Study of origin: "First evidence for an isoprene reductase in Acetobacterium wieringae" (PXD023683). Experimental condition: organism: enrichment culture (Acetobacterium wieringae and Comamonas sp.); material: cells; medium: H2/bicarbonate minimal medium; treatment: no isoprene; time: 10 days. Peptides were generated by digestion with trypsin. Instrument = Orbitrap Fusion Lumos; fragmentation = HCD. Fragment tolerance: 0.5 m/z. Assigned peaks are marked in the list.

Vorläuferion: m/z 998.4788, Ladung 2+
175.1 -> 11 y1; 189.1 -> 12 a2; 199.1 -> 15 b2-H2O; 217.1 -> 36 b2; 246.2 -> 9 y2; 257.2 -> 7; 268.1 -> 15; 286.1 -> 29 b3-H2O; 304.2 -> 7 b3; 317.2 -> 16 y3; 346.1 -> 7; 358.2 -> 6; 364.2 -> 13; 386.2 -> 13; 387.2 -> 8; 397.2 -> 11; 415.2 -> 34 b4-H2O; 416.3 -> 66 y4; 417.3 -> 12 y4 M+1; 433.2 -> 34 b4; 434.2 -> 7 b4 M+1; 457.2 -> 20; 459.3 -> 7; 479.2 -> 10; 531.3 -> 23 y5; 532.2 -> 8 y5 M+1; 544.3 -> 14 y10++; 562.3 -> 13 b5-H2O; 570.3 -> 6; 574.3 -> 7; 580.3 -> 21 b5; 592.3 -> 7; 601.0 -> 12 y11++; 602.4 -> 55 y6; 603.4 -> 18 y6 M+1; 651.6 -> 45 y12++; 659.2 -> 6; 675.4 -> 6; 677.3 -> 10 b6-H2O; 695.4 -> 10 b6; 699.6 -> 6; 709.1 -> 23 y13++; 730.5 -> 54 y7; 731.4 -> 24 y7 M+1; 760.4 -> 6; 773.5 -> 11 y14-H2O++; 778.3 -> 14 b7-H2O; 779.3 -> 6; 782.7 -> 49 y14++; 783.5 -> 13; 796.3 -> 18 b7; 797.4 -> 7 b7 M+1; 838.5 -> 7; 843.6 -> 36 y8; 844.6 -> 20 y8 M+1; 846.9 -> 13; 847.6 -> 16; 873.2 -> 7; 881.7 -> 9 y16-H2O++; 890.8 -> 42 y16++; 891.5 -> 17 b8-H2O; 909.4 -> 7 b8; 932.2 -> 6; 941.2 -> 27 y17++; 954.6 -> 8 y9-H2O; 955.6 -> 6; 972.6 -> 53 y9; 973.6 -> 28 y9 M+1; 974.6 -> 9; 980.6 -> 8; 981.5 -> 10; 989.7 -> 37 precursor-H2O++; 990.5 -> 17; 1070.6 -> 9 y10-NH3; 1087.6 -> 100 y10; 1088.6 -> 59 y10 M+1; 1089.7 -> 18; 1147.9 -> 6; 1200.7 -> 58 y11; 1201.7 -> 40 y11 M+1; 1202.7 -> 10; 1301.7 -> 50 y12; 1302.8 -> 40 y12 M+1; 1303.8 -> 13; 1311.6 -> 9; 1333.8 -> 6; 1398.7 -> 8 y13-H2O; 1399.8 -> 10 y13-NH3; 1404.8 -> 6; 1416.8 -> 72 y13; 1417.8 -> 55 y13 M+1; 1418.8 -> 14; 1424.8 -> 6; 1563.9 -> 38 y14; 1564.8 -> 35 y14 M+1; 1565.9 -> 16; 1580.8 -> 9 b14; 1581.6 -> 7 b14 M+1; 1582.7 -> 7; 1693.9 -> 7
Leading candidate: DTSEFDTLDELKADVAAR (99%)
Mods: none
Chemical formula: C84H134N22O34
Calculated monoisotopic mass: 1994.9433 Da
Precursor error: -0.1 ppm
Intensity explained: 80%
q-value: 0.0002